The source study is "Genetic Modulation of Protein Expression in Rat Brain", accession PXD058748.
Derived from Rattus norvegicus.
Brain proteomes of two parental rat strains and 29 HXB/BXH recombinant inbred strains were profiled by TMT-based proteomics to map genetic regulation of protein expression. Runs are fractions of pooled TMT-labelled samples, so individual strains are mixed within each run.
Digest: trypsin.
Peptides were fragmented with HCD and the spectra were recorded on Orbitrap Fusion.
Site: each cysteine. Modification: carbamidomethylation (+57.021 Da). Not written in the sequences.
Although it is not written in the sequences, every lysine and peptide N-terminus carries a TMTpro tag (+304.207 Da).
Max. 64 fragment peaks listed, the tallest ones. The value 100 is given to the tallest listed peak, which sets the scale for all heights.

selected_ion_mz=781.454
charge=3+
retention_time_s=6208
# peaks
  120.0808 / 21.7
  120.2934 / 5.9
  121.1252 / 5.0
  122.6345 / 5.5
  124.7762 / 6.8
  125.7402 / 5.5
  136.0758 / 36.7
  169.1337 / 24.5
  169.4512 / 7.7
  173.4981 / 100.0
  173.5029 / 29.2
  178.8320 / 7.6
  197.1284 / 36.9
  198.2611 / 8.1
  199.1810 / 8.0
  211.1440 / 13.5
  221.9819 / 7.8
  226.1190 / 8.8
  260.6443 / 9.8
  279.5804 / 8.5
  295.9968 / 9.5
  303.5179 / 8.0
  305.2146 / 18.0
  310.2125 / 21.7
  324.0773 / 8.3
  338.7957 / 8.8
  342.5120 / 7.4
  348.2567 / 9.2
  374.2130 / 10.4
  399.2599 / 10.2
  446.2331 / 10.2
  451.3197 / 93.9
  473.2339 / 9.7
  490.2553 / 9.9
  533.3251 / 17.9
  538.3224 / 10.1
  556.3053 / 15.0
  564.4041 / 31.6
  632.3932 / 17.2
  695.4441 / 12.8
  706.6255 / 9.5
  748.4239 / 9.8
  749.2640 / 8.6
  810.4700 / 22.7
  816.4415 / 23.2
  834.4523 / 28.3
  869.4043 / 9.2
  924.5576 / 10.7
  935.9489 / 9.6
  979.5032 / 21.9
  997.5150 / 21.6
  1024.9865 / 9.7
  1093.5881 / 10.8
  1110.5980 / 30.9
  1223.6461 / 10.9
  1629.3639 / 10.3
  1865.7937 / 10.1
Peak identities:
136.0758: imm. Y
305.2146: whole tag
310.2125: internal LPV
451.3197: y(1)
533.3251: b(2)
538.3224: internal PVILD
564.4041: y(2)
632.3932: b(3)
695.4441: y(3)
810.4700: y(4)
816.4415: b(5)-18
834.4523: b(5)
979.5032: b(6)-18
997.5150: b(6)
1110.5980: b(7)
Putative peptide: EVVDSYLPVILDMIK, probability 99%
Modified residues: only the fixed ones
Formula: C96[13C]14H182N18[15N]4O30S
Calculated monoisotopic mass: 2341.3464 Da
Share of listed intensity explained: 43%
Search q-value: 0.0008
Protein: Prosaposin (Psap, P10960)
Observed mass: 2341.340 Da
Residues the ladder does not order: E1-V2, D4-S5, P8-L11